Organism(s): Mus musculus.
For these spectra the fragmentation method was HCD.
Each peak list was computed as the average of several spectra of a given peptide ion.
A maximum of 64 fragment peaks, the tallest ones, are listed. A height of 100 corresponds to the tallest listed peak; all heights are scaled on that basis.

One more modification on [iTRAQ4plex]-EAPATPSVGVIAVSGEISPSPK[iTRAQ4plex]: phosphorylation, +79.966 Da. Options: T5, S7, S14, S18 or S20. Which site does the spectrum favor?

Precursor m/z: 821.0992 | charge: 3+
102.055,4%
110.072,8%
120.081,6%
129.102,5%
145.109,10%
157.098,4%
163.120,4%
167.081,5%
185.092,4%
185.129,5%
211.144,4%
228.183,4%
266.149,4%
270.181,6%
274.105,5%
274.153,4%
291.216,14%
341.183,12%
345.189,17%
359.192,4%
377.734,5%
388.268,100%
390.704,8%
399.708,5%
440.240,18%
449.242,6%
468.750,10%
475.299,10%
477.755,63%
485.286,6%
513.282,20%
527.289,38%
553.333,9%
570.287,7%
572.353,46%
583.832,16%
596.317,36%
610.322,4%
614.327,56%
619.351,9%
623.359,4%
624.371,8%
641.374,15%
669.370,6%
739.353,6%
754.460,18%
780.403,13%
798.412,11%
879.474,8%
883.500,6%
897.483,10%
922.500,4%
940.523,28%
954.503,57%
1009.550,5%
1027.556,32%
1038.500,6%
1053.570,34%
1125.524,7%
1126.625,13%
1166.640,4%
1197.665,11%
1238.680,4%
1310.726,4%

The modified site is S18, giving [iTRAQ4plex]-EAPATPSVGVIAVSGEIS[Phospho]PSPK[iTRAQ4plex]. A fit to y3 at 475.299 and y4 at 572.353 is obtained with S18 and not with S20. What is seen for y5 at 739.353 and y8 at 1038.500 fits S18 and does not fit S14. The observation of b7 at 798.412, b9 at 954.503 and b10 at 1053.570 is consistent with S18 and inconsistent with S7.

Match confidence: 99%
Interpreted peaks: 102.06 = immonium E | 129.10 = internal VG-CO | 145.11 = intact tag | 157.10 = internal VG | 167.08 = internal PS-H2O | 185.09 = internal PS | 185.13 = internal IA | 270.18 = internal GVI | 274.11 = internal SGE | 274.15 = b1 | 291.22 = y1 | 341.18 = internal APAT | 345.19 = b2 | 377.73 = y6-H3PO4++ | 388.27 = y2 | 475.30 = y3 | 485.29 = a4 | 513.28 = b4 | 553.33 = internal PSVGVI | 572.35 = y4 | 596.32 = b5-H2O | 614.33 = b5 | 641.37 = y5-H3PO4 | 739.35 = y5 | 754.46 = y6-H3PO4 | 780.40 = b7-H2O | 798.41 = b7 | 879.47 = b8-H2O | 883.50 = y7-H3PO4 | 897.48 = b8 | 940.52 = y8-H3PO4 | 954.50 = b9 | 1027.56 = y9-H3PO4 | 1038.50 = y8 | 1053.57 = b10 | 1125.52 = y9 | 1126.63 = y10-H3PO4 | 1197.67 = y11-H3PO4